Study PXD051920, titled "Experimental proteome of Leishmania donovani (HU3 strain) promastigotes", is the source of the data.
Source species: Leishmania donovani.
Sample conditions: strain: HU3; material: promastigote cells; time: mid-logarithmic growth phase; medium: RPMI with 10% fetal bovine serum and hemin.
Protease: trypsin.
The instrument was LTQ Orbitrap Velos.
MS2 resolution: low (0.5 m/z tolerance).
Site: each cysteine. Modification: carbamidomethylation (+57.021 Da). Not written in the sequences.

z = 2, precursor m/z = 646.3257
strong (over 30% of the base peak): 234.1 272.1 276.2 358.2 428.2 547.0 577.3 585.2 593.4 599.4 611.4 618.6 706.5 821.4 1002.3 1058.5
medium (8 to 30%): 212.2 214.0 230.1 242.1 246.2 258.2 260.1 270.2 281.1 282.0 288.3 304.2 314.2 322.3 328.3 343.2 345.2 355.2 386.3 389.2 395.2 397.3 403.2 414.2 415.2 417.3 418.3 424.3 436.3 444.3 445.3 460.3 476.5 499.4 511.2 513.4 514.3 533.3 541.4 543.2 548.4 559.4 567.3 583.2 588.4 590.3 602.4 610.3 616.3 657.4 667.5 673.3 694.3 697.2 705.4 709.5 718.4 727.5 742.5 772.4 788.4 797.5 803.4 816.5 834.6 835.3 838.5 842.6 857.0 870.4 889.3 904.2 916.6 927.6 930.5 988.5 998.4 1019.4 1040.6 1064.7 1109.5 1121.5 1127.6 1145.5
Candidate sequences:
1) GLDGKDETLESK: 99%
PTMs: none | Intensity explained: 20% | Bonds covered: 8 of 11 | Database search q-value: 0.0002 | Species: Leishmania donovani | Observed mass: 1290.637 Da
Assigned peaks: y2 at 234.1; a3 at 258.2; b4 at 343.2; b7 2+ at 358.2; y5 at 577.3; y6 at 706.5; b8 at 816.5; y7 at 821.4; y9-H2O at 988.5; b10 at 1058.5; y10 at 1121.5; b11 at 1145.5